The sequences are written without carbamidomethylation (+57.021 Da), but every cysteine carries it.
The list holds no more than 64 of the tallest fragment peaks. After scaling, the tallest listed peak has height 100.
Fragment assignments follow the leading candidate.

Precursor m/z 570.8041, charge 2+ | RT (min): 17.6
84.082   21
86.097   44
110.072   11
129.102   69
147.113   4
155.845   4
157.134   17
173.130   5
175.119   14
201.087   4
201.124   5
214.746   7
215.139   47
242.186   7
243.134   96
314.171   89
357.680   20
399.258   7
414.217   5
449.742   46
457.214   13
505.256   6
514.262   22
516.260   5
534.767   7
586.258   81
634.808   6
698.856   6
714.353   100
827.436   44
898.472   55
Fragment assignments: 84.082 is imm K-17, 86.097 is imm L/I, 175.119 is y1, 201.087 is internal EA, 215.139 is a2, 242.186 is internal LK, 243.134 is b2, 314.171 is b3, 357.680 is y7^2, 414.217 is y8^2, 449.742 is y9^2, 457.214 is y5, 505.256 is y10-18^2, 514.262 is y10^2, 586.258 is y6, 714.353 is y7, 827.436 is y8, 898.472 is y9
Proposed sequence: LEALKEN(-17.03)GGAR (0.70) or none of these (0.30)

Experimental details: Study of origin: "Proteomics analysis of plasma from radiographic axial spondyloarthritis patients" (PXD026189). The material is from Homo sapiens. Sample details: material: depleted plasma; time: baseline; treatment: none (pre-treatment); clinical group: axial spondyloarthritis, responder. The digestion used trypsin. The instrument was Q Exactive HF.